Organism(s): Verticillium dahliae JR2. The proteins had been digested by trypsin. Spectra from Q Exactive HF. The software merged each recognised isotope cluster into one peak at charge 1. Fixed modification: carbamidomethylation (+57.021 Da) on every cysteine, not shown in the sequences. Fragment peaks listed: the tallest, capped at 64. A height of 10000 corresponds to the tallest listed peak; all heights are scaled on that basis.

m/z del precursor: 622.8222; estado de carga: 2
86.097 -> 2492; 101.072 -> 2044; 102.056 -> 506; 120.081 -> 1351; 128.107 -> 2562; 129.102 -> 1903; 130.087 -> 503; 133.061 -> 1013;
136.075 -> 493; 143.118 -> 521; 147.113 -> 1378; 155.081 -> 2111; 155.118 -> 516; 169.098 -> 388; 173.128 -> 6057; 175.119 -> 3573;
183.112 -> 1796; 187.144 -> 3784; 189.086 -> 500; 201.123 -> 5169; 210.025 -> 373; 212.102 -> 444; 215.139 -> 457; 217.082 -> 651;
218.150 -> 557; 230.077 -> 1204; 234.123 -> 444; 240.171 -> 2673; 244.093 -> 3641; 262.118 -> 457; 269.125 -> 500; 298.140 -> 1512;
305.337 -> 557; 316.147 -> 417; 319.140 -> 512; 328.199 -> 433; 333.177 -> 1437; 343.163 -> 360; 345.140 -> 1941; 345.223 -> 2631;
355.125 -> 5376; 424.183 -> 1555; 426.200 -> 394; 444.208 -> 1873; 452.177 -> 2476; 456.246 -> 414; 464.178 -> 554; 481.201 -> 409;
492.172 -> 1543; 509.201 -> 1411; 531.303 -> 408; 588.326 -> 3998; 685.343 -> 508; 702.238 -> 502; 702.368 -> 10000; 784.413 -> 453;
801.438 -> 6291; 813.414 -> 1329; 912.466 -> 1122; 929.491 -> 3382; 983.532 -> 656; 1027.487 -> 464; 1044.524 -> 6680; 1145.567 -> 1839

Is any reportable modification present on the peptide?
None to report.

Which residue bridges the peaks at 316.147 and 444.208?
The gap comes to 128.061. The residue that fits is glutamine (Q), residue mass 128.059.

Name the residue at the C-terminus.
Arginine, written R.

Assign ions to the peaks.
175.12 → y1
345.22 → y3
531.30 → y4
588.33 → y5
702.37 → y6
801.44 → y7
929.49 → y8
1044.52 → y9
1145.57 → y10
201.12 → b2
316.15 → b3
444.21 → b4
328.20 → y3-NH3
685.34 → y6-NH3
784.41 → y7-NH3
912.47 → y8-NH3
1027.49 → y9-NH3
183.11 → b2-H2O
298.14 → b3-H2O
426.20 → b4-H2O
173.13 → a2
189.09 → int TD-CO
217.08 → int TD
244.09 → int DQ
343.16 → int DQV
345.14 → int TDQ
86.10 → imm(L/I)
101.07 → imm(Q)

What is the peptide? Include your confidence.
VTDQVNGWGLR 99%

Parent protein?
Glycoside hydrolase family 93 protein (BJF96_g1908, A0AA44WNX4), residues 88 to 98 (shared; other genes: 1).

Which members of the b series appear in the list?
b2, b3 and b4.

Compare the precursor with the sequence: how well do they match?
Theoretical m/z = 622.8227, thus error = -0.9 ppm.